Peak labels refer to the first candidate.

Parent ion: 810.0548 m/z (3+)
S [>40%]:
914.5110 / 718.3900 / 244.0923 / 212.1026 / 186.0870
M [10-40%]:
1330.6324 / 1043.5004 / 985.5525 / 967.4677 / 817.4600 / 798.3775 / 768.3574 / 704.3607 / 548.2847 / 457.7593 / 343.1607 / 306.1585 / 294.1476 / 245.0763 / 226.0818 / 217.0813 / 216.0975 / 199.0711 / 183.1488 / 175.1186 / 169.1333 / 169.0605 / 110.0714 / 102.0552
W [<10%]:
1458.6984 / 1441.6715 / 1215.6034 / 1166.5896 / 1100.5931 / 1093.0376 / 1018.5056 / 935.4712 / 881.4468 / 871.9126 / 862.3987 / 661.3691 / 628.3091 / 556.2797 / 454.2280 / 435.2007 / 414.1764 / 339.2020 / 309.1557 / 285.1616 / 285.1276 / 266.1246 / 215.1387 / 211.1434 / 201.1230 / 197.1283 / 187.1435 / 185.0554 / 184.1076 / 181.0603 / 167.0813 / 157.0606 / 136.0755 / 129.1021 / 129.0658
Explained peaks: y1+ = 175.12, y2+ = 306.16, y3+ = 435.20, y4+ = 548.28, y5+ = 661.37, y6+ = 718.39, y7+ = 817.46, y8+ = 914.51, y8++ = 457.76, y9+ = 985.55, y11+ = 1215.60, y12+ = 1330.63, y13+ = 1458.70, y14++ = 798.38, y15++ = 871.91, y18++ = 1043.50, y19++ = 1093.04, b2+ = 244.09, b3+ = 343.16, y13-NH3+ = 1441.67, b2-H2O+ = 226.08, a2+ = 216.10, int(PV-CO) = 169.13, int(TL-CO) = 187.14, int(PV) = 197.13, int(VT) = 201.12, int(TL) = 215.14, int(HQ) = 266.12, int(EFH) = 414.18, Imm-E = 102.06, Imm-H = 110.07
Match: NEVTLEFHQN[Deamidated]DDAPVGLLEMR (99%)
Mods: deamidation on N10 | Elemental formula: C104H162N28O37S | Calculated monoisotopic mass: 2427.1376 Da | Explained intensity: 54% | Backbone bonds with an ion: 16 of 20 | Protein match: FACT complex subunit Ssrp1 (Ssrp, Q05344) | Protein's organism: Drosophila melanogaster | Measured neutral mass: 2427.143 Da | Residues whose order the peaks leave open: N1-E2, T4-E6

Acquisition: In terms of species, the sample is from Drosophila melanogaster. Digested with trypsin. Measured on Q Exactive (HCD).